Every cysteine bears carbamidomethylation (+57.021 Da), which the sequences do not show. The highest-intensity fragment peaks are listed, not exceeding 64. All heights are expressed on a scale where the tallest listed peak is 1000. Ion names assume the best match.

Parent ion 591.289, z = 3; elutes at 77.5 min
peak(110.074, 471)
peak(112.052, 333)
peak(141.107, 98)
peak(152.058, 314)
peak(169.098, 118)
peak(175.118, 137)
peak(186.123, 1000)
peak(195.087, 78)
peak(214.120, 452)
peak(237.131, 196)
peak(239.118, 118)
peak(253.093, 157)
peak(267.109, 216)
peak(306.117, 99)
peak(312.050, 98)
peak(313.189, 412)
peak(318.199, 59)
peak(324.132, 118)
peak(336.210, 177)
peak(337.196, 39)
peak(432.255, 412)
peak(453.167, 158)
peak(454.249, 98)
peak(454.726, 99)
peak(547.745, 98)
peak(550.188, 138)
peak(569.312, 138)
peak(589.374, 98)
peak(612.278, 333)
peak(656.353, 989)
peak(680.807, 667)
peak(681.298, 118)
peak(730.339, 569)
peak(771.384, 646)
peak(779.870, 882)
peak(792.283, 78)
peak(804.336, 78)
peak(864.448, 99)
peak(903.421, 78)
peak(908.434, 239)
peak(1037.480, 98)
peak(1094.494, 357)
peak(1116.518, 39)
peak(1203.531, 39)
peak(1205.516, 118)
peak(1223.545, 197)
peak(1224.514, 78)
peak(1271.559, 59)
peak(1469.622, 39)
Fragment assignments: 186.123 a2, 656.353 y6, 779.870 y14^2, 680.807 y12^2, 771.384 y7, 730.339 y13^2, 214.120 b2, 313.189 b3, 432.255 y4, 1094.494 y10, 612.278 y11^2, 908.434 y8, 267.109 internal-HE, 1223.545 y11, 253.093 internal-HD, 569.312 y5, 175.118 y1, 324.132 internal-HEG, 1205.516 y11-18, 454.726 y8^2, 547.745 y10^2, 1037.480 y9, 195.087 internal-HG, 1116.518 b10, 1203.531 b11
Proposed peptide: NVVVHEGEHDSHGSIR [confident, 99%]
Modifications: none
Monoisotopic mass: 1770.8398 Da
Explained intensity: 72%
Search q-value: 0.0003
Organism: Arabidopsis thaliana
Observed mass: 1770.845 Da
Order taken from the database: N1-V2, G13-I15

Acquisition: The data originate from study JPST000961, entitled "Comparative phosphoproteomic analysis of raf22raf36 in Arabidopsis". The analysed material came from Arabidopsis thaliana. The study examines how the Raf-like kinases Raf36 and Raf22, which act downstream of SnRK2 kinases, shape abscisic acid (ABA) signalling in Arabidopsis. Phosphoproteomes of wild-type and raf22raf36-1 double mutant plants were compared to find proteins phosphorylated downstream of these kinases. Phosphopeptide-enriched protein digests from Arabidopsis plants analysed by LC-MS/MS on a TripleTOF 5600. enzyme=trypsin. The mass spectrometer used for acquisition was TripleTOF 5600.